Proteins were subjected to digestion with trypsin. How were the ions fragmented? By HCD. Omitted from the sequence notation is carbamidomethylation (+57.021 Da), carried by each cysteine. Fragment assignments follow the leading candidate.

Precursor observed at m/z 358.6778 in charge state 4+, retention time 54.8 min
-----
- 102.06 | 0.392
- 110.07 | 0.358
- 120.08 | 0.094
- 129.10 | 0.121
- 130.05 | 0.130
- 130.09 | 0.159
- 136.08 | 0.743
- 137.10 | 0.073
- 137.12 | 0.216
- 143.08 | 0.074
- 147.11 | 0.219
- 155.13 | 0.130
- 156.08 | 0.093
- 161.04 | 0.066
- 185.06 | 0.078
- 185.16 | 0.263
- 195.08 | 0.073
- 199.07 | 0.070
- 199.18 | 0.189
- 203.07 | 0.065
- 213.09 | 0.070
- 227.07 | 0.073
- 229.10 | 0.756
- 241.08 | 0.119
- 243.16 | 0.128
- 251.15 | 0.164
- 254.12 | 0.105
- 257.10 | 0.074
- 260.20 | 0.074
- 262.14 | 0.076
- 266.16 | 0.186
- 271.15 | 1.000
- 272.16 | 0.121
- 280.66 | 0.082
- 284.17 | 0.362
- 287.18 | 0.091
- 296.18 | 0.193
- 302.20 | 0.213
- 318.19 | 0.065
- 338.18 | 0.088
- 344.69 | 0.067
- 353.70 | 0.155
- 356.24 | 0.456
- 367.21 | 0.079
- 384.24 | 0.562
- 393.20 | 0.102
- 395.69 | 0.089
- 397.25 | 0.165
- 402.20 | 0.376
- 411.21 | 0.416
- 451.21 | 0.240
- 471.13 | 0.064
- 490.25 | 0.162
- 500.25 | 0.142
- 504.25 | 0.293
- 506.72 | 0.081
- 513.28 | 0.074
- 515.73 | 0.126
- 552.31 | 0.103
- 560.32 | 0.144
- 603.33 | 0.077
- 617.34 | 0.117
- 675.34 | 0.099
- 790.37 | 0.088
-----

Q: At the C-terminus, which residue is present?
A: Lysine [K].

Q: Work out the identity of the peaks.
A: {"y1": 147.11, "y2": 284.17, "y3": 397.25, "y4": 560.32, "y4²⁺": 280.66, "y5": 675.34, "y5²⁺": 338.18, "y6": 790.37, "y6²⁺": 395.69, "b2": 271.15, "b3": 384.24, "b4": 513.28, "y1-H2O": 129.10, "y1-NH3": 130.09, "y2-H2O": 266.16, "y7-H2O²⁺": 451.21, "y8-H2O²⁺": 515.73, "b2-NH3": 254.12, "b3-NH3": 367.21, "a2": 243.16, "a3": 356.24, "int(LH)": 251.15, "immonium E": 102.06, "immonium H": 110.07, "immonium Y": 136.08}

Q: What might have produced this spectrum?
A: RNLEEDDYLHK [very high, 99%]

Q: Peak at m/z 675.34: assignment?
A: The peak at m/z 675.34 belongs to y5, i.e. the last 5 residues (DYLHK), charge 1+.